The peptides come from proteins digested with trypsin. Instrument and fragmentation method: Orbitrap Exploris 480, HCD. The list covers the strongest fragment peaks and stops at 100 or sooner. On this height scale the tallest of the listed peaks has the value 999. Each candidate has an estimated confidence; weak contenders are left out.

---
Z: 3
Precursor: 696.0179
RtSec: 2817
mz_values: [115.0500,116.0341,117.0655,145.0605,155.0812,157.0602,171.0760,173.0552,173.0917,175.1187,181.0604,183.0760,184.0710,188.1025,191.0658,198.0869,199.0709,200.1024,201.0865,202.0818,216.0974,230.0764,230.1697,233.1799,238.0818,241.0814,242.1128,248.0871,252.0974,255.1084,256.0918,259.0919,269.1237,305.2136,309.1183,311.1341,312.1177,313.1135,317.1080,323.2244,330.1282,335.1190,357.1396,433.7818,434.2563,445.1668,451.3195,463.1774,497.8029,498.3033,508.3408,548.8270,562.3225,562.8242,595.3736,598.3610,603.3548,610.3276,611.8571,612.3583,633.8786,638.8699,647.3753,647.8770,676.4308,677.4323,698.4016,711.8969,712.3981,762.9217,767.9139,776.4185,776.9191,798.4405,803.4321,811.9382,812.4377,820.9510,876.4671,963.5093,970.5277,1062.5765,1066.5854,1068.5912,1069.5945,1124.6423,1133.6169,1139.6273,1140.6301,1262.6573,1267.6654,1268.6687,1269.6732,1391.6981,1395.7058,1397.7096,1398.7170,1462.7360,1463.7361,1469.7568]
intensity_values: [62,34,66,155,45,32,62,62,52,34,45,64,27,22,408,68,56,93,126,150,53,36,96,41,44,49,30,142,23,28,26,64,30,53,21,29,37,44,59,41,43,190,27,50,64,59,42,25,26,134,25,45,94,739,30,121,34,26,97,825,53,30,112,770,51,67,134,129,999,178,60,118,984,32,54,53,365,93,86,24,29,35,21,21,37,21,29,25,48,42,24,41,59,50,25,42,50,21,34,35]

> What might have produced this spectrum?
(+304.21)-EK(+304.21)EEVAEEAQSGGD, probability 0.99

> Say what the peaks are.
115.0500 -> int(GG); 116.0341 -> y1-H2O+; 117.0655 -> int(SG-CO); 145.0605 -> int(SG); 173.0552 -> y2-H2O+; 173.0917 -> int(AE-CO); 183.0760 -> int(AE-H2O); 184.0710 -> int(SGG-H2O); 188.1025 -> int(QS-CO); 191.0658 -> y2+; 198.0869 -> int(QS-H2O); 200.1024 -> int(AQ); 201.0865 -> int(AE); 202.0818 -> int(SGG); 216.0974 -> int(QS); 230.0764 -> y3-H2O+; 241.0814 -> int(EE-H2O); 248.0871 -> y3+; 259.0919 -> int(EE); 305.2136 -> intact tag; 312.1177 -> int(AEE-H2O); 317.1080 -> y4-H2O+; 330.1282 -> int(AEE); 335.1190 -> y4+; 433.7818 -> b2++; 434.2563 -> b1+; 445.1668 -> y5-H2O+; 463.1774 -> y5+; 498.3033 -> b3++; 562.8242 -> b4++; 603.3548 -> b5-H2O++; 612.3583 -> b5++; 638.8699 -> b6-H2O++; 647.8770 -> b6++; 712.3981 -> b7++; 767.9139 -> b8-H2O++; 776.9191 -> b8++; 803.4321 -> b9-H2O++; 812.4377 -> b9++; 876.4671 -> b10++; 1124.6423 -> b4+

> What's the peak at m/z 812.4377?
You are looking at b9++ at m/z 812.4377, which corresponds to the first 9 residues (EKEEVAEEA), charge 2+.

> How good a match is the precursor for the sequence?
By calculation the m/z is 696.0192, which means an error of -1.9 ppm.